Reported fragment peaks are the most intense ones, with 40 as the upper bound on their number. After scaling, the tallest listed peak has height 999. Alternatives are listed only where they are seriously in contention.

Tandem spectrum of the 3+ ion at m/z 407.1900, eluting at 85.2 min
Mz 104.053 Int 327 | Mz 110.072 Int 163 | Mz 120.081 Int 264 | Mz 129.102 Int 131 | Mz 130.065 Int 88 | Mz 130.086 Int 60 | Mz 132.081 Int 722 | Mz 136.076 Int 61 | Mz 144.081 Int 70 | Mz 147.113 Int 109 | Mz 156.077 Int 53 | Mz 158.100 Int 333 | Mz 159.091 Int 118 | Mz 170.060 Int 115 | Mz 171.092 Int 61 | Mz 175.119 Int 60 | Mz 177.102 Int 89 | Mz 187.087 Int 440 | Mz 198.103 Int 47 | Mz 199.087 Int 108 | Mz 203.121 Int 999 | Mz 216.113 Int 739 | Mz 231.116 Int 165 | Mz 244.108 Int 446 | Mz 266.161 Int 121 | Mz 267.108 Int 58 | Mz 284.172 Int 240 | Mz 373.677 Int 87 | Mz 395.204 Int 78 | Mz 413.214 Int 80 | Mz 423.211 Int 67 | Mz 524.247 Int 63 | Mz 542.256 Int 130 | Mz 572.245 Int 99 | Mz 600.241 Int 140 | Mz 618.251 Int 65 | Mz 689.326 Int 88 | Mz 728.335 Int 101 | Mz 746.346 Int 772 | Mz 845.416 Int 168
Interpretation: GWMVGFEEHK (confidence 0.99)
Explained intensity: 69%; Backbone bonds with an ion: 8 of 9; Protein: Dysferlin (Dysf, Q9ESD7); Position in protein: 1852-1861
Marked peaks: 147.113 y1, 284.172 y2, 413.214 y3, 542.256 y4, 689.326 y5, 746.346 y6, 373.677 y6 2+, 845.416 y7, 423.211 y7 2+, 244.108 b2, 129.102 y1-H2O, 130.086 y1-NH3, 266.161 y2-H2O, 395.204 y3-H2O, 198.103 y3-H2O 2+, 524.247 y4-H2O, 728.335 y6-H2O, 216.113 a2, 203.121 internal MV-CO, 231.116 internal MV, 267.108 internal EH, 104.053 imm. M, 110.072 imm. H, 120.081 imm. F, 159.091 imm. W

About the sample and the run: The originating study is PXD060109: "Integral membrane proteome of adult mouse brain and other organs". The origin of the sample is Mus musculus. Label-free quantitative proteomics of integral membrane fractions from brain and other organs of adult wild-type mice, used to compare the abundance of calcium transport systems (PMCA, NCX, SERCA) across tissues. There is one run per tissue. Conditions of this sample: genotype: wild type; material: skeletal muscle; extract: integral membrane fraction (carbonate-extracted); time: adult. The protease used was trypsin.